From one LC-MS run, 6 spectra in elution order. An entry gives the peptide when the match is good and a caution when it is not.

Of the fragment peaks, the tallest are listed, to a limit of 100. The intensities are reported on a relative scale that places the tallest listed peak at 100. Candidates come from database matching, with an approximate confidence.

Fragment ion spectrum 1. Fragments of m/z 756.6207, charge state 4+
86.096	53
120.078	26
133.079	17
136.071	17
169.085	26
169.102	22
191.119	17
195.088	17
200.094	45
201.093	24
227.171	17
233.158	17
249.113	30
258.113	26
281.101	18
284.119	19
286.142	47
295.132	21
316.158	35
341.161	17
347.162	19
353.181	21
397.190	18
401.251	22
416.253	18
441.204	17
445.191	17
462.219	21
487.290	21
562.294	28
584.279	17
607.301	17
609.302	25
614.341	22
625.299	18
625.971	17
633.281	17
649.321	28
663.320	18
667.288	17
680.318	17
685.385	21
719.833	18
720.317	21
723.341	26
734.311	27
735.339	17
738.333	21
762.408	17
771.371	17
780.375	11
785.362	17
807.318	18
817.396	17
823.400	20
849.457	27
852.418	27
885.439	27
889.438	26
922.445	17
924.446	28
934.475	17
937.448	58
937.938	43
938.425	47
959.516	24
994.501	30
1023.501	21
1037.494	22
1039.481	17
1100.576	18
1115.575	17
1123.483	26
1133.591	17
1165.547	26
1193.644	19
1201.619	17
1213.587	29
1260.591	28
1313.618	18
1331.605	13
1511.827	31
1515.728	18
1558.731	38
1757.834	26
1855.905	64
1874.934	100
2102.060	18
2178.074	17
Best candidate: AQFFENSVLLPAFIN(+0.98)AHTHFEFSNNK
Confidence in the match: low, 40%
Fragment matches: 609.302 y5, 738.333 y6, 1260.591 y10, 1331.605 y11, 780.375 y13++, 889.438 y15++, 937.938 y16++, 994.501 y17++, 663.320 y17+++, 1100.576 y19++, 720.317 y6-H2O, 1313.618 y11-H2O, 771.371 y13-H2O++, 807.318 b7-NH3, 86.096 imm(L/I), 120.078 imm(F)

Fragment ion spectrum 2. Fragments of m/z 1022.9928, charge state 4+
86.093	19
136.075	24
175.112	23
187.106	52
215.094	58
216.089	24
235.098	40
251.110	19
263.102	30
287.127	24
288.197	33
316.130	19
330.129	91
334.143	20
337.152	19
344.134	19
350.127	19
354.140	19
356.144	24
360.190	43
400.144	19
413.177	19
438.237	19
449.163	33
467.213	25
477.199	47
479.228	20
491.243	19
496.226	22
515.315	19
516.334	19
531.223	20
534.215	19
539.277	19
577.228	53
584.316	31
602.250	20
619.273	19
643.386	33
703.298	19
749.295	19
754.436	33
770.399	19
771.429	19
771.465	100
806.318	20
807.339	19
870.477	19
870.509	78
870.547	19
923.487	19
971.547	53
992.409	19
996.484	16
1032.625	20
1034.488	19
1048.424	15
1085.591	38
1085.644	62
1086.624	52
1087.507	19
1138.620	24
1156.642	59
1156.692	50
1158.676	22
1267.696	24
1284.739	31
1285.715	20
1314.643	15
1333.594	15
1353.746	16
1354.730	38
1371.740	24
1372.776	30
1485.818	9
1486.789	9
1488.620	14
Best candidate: DVDFAEESANFNKNNILAQSGSYAMSQANTVQQNILR with an M+1 precursor
Confidence in the match: moderate, 65%
Runners-up: DVDFAEESANFNKNN(+0.98)ILAQSGSYAMSQANTVQQNILR - very low, 5%; DVDFAEESANFNKN(+0.98)NILAQSGSYAMSQANTVQQNILR - very low, 5%; DVDFAEESAN(+0.98)FNKNNILAQSGSYAMSQANTVQQNILR - very low, 5%
The 1 Da shift has two readings: isotope or deamidation.
Fragment matches, assuming the first: 288.197 y2, 643.386 y5, 870.509 y7, 971.547 y8, 1085.591 y9, 1156.642 y10, 1371.740 y12, 330.129 b3, 477.199 b4, 806.318 b7, 1138.620 y10-H2O, 1267.696 y11-NH3, 1353.746 y12-H2O, 1354.730 y12-NH3, 187.106 a2, 136.075 imm(Y)

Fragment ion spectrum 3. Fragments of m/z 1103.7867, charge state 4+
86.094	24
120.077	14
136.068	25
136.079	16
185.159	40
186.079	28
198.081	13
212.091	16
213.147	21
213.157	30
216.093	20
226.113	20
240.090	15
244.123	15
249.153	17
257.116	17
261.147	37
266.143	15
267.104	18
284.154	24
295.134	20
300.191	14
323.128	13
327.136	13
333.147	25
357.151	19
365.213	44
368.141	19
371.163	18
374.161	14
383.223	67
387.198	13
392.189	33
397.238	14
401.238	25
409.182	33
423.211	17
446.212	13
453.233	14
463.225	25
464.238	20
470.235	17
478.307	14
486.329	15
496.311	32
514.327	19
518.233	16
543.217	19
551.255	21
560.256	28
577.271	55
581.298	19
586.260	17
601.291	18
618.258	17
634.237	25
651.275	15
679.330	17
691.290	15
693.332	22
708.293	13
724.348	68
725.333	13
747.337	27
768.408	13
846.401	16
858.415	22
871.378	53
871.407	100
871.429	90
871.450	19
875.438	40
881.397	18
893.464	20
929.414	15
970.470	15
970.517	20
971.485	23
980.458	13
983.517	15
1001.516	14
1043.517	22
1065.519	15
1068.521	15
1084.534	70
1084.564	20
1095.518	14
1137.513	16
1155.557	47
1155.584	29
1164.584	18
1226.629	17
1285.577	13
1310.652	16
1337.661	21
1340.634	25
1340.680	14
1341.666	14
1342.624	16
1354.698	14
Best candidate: no confident match

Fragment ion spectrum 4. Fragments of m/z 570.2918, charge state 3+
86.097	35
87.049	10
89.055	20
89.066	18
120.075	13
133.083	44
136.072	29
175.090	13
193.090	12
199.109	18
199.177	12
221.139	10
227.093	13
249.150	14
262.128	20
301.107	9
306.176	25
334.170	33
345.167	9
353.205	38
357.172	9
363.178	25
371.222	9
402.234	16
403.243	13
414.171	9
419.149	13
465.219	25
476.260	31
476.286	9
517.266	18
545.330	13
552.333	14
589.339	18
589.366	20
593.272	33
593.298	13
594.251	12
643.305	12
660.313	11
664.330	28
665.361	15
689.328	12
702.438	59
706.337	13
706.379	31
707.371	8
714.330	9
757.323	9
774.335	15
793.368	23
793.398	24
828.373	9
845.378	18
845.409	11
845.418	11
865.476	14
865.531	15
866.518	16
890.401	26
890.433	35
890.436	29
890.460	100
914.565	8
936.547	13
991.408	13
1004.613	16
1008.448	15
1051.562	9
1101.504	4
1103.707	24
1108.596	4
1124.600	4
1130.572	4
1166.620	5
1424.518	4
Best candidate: (+57.02)-YLMQLIPEFDNIR
Confidence in the match: moderate, 70%
Fragment matches: 517.266 y4, 664.330 y5, 793.398 y6, 890.436 y7, 334.170 b2, 465.219 b3, 593.272 b4, 689.328 b5-NH3, 306.176 a2, 86.097 imm(L/I)

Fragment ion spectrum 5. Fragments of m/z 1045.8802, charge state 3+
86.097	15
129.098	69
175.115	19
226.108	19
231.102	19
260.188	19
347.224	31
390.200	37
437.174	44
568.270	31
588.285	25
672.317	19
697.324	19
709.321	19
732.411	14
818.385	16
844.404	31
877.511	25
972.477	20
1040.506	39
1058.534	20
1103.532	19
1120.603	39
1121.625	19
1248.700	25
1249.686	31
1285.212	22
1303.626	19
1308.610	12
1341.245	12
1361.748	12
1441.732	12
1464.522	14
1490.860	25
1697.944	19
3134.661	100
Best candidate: N(-17.03)NDKIEFLTPYVVEEIKGDASGVSSLSIK
Confidence in the match: very low, 20%
Runners-up: NN(-17.03)DKIEFLTPYVVEEIKGDASGVSSLSIK - very low, 20%
The doubt is over which residue is modified.
Fragment matches, assuming the first: 877.511 y9, 1120.603 y12, 1248.700 y13, 1341.245 y25++, 568.270 b5, 697.324 b6, 844.404 b7, 1058.534 b9, 1040.506 b9-H2O, 86.097 imm(L/I)

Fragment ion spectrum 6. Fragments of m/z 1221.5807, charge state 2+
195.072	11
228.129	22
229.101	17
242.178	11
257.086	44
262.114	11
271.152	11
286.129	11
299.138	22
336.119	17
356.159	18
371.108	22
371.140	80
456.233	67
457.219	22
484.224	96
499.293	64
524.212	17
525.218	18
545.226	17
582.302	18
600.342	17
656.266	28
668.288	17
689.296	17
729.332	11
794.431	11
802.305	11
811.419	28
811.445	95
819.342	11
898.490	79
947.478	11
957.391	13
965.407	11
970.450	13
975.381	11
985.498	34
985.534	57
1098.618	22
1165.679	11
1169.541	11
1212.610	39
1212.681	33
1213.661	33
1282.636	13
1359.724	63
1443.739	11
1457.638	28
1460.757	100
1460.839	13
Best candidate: C(+57.02)LN(-17.03)IGDYYTFNLSSPNTPNLR
Confidence in the match: moderate, 75%
Fragment matches: 499.293 y4, 600.342 y5, 811.445 y7, 898.490 y8, 985.498 y9, 1212.610 y11, 1359.724 y12, 1460.757 y13, 371.140 b3, 484.224 b4, 656.266 b6, 819.342 b7, 1457.638 b12, 794.431 y7-NH3, 1443.739 y13-NH3, 524.212 b5-NH3, 802.305 b7-NH3, 299.138 int. SPN, 336.119 int. GDY

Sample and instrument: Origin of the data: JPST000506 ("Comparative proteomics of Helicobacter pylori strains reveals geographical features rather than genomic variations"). Sample details: organism: Helicobacter pylori. Proteolysis: trypsin.